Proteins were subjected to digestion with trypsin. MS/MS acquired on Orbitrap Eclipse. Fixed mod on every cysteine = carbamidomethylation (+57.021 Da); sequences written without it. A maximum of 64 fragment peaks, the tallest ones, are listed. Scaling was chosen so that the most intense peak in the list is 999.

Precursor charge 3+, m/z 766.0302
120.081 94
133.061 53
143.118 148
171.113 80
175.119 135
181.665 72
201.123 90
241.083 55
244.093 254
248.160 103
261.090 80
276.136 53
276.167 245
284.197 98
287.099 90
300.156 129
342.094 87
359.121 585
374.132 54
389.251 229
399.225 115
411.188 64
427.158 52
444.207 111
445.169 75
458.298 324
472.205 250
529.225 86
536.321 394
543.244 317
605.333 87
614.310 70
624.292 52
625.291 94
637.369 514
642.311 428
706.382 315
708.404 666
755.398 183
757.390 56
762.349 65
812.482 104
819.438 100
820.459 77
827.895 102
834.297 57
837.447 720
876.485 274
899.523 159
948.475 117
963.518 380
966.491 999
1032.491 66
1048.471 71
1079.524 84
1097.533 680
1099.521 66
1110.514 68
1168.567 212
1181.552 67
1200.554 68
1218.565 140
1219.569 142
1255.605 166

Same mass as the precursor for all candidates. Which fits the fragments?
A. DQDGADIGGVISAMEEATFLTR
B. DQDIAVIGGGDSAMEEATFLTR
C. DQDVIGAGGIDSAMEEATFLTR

Choice B (DQDIAVIGGGDSAMEEATFLTR). Matched ions (b and y): 13 for A, 18 for B and 13 for C.

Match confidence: 99%
Ion assignments: 120.081: Imm-F | 175.119: y1+ | 244.093: b2+ | 261.090: internal ME | 276.167: y2+ | 287.099: internal GGGD | 300.156: internal DIA | 342.094: b3-NH3+ | 359.121: b3+ | 389.251: y3+ | 399.225: internal DIAV | 444.207: a4+ | 472.205: b4+ | 536.321: y4+ | 543.244: b5+ | 625.291: b6-NH3+ | 637.369: y5+ | 642.311: b6+ | 708.404: y6+ | 755.398: b7+ | 762.349: y15-H2O++ | 819.438: y7-H2O+ | 827.895: y16++ | 837.447: y7+ | 948.475: y8-H2O+ | 966.491: y8+ | 1079.524: y9-H2O+ | 1097.533: y9+ | 1110.514: b12-H2O+ | 1168.567: y10+ | 1181.552: b13-H2O+ | 1255.605: y11+
Looks chimeric with: GLIGTDAFQEADISGITM[Oxidation]PITK, 3+, precursor 765.39. Ions: 171.113: b2+ | 248.160: y2+ | 284.197: b3+ | 458.298: y4+ | 605.333: y5+ | 706.382: y6+ | 876.485: y8+ | 963.518: y9+ | 1218.565: b12+